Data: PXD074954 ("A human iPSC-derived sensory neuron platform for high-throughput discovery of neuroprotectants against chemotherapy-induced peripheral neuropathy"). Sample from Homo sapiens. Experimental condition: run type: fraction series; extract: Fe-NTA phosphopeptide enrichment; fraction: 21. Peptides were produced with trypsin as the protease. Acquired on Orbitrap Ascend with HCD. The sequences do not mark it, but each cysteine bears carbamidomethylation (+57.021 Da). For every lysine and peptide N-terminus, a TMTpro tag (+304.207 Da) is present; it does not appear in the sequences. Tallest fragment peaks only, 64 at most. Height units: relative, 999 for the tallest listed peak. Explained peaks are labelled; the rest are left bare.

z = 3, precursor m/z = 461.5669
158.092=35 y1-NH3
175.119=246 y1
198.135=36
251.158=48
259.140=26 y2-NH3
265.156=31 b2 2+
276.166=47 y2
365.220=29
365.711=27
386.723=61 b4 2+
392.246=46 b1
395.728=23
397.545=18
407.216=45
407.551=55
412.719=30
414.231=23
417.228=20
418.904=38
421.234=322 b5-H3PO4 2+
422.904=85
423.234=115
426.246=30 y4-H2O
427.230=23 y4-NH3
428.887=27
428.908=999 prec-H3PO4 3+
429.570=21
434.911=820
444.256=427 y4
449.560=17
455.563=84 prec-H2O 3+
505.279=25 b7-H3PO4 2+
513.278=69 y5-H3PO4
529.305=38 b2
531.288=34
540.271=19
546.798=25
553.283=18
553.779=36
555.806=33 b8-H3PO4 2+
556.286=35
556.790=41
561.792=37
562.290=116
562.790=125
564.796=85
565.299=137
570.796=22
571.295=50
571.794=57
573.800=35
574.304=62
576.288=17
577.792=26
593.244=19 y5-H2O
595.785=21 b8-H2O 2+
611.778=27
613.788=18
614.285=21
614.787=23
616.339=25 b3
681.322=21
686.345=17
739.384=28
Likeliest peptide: SHSRS(ph)PATR, 0.99
Modifications: phosphorylation on S5
Precursor mass error: +0.0 ppm
Share of listed intensity explained: 50%
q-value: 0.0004
Protein match: Serine/arginine repetitive matrix protein 2 (SRRM2, Q9UQ35)
Protein's organism: Homo sapiens
Order not shown by the fragments: P6-A7